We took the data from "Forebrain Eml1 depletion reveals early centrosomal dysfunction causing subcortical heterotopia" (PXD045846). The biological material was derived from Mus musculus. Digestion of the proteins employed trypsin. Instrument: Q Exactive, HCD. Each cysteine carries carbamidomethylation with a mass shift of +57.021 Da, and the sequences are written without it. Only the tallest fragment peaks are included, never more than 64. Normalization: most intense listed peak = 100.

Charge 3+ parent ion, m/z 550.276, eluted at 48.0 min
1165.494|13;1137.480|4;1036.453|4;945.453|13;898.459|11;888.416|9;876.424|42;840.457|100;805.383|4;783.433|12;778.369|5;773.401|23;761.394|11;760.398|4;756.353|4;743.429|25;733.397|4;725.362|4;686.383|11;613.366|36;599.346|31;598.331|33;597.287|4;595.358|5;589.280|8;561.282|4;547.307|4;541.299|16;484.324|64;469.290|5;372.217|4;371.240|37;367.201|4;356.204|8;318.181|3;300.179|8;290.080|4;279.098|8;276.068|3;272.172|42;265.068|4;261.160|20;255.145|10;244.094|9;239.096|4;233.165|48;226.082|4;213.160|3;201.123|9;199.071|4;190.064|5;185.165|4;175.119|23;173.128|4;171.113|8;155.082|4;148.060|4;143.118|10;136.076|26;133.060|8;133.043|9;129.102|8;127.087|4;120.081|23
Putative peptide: AQRIEYDCELVPR
Est. probability: 0.99
Other candidates: none found
Mods: only the fixed ones; Molecular formula: C70H113N21O23S; Calculated monoisotopic mass: 1647.8039 Da; Share of listed intensity explained: 47%; Bonds covered: 11 of 12; Measured neutral mass: 1647.806 Da; Order not fixed by the main ion series: A1-Q2
Marked peaks: {"y4": 484.324, "b7": 876.424, "y2": 272.172, "y3": 371.240, "y5": 613.366, "b5": 598.331, "imm Y": 136.076, "y6": 773.401, "y1": 175.119, "b9": 1165.494, "b6": 761.394, "y2-NH3": 255.145, "imm C(cam)": 133.043, "b3": 356.204, "internal-YD": 279.098, "b4": 469.290, "y5-H2O": 595.358, "y11²⁺": 725.362, "a6": 733.397, "b8": 1036.453, "internal-LV-CO": 185.165, "internal-CE": 290.080, "internal-LV": 213.160, "internal-DC": 276.068}